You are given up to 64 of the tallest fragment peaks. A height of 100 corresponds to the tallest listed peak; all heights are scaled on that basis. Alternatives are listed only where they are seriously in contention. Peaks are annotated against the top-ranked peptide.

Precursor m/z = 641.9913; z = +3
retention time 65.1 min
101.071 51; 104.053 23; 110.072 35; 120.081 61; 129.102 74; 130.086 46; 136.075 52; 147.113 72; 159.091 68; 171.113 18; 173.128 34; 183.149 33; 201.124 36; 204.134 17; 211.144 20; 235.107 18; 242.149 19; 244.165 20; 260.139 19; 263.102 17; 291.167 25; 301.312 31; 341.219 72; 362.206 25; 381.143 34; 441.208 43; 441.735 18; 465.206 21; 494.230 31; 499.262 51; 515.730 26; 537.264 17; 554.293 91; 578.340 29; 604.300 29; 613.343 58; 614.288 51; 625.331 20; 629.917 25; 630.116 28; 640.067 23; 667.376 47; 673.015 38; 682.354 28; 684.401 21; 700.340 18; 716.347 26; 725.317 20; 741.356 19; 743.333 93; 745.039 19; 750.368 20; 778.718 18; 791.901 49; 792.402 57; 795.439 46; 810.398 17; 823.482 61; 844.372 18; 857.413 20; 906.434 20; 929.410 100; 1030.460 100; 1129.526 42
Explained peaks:
ion	m/z
y1	147.113
y2	204.134
y3	291.167
y4	362.206
y5	499.262
y6	614.288
y7	743.333
y8	929.410
y8^2	465.206
y9	1030.460
y9^2	515.730
y10	1129.526
y15^2	857.413
b2	211.144
b5	554.293
b6	667.376
b7	795.439
y1-18	129.102
y1-17	130.086
y7-18	725.317
y13-17^2	741.356
b5-17	537.264
a2	183.149
internal-VT-28	173.128
internal-VT	201.124
internal-QL	242.149
internal-LQV	341.219
internal-PTNQ	441.208
internal-PTNQLQ	682.354
imm. Q	101.071
imm. H	110.072
imm. W	159.091
Potential peptides:
  LPTNQLQVTWEDHASGK (confidence 0.99)
Modified residues: none
Elemental formula: C84H130N24O28
Mass error: +1.8 ppm
Explained intensity: 61%
Cleavages seen: 13 of 16
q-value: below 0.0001
From protein: Thioredoxin reductase 2, mitochondrial (Txnrd2, Q9JLT4)
Position in protein: 287-303
Species: Mus musculus
Observed mass: 1922.952 Da
Residues the ladder does not order: L1-P2, T3-Q5

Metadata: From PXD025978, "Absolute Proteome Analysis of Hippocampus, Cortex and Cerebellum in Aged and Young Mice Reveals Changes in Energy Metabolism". Biological source: Mus musculus. Recorded for this sample: strain: C57BL/10J; extract: SDS lysate, MED FASP LysC and trypsin digest. The proteins had been digested by trypsin. Spectra were recorded on Q Exactive HF using HCD fragmentation.